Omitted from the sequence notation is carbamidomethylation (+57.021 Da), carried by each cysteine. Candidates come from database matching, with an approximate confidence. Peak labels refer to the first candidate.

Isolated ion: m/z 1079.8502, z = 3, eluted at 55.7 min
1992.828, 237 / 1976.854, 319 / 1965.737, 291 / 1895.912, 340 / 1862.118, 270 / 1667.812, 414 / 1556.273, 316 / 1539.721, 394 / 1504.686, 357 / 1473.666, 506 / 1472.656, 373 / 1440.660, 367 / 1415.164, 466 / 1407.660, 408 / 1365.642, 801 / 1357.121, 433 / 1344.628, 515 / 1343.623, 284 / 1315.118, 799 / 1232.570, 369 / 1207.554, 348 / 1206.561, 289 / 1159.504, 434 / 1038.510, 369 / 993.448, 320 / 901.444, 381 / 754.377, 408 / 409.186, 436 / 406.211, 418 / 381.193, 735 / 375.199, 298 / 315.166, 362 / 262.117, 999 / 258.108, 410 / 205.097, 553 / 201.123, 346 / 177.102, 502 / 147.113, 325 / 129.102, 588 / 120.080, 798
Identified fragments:
* 120.080 = F immonium
* 129.102 = y1-H2O
* 147.113 = y1
* 177.102 = a2
* 201.123 = internal-VT
* 205.097 = b2
* 262.117 = b3
* 375.199 = y3
* 381.193 = a4
* 409.186 = b4
* 754.377 = y6
* 901.444 = y7
* 1038.510 = y8
* 1232.570 = y20-H2O²⁺
* 1315.118 = y21²⁺
* 1357.121 = y22-NH3²⁺
* 1365.642 = y22²⁺
* 1415.164 = y23²⁺
* 1440.660 = y11
* 1539.721 = y12
* 1667.812 = y13
* 1895.912 = y15
Interpretation: GFGFVTFENEDVVEKVCEIHFHEINNK
Reliability: confident
Modified residues: only the fixed ones
Monoisotopic mass: 3236.5237 Da
Explained intensity: 63%
Bond coverage: 14 of 26
From protein: RNA-binding protein Musashi homolog 2 (MSI2, Q96DH6)
Protein positions: 152-178
Taxon: Homo sapiens
Observed mass: 3236.529 Da

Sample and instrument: The sample was obtained from Homo sapiens. Recorded for this sample: clinical group: histologically normal; time: fetal; material: testis; extract: basic reversed-phase peptide fractionation; method: basic reversed-phase fractionation, LTQ Orbitrap Elite; fraction: 28. The digest was prepared with trypsin. Fragmentation mode: HCD.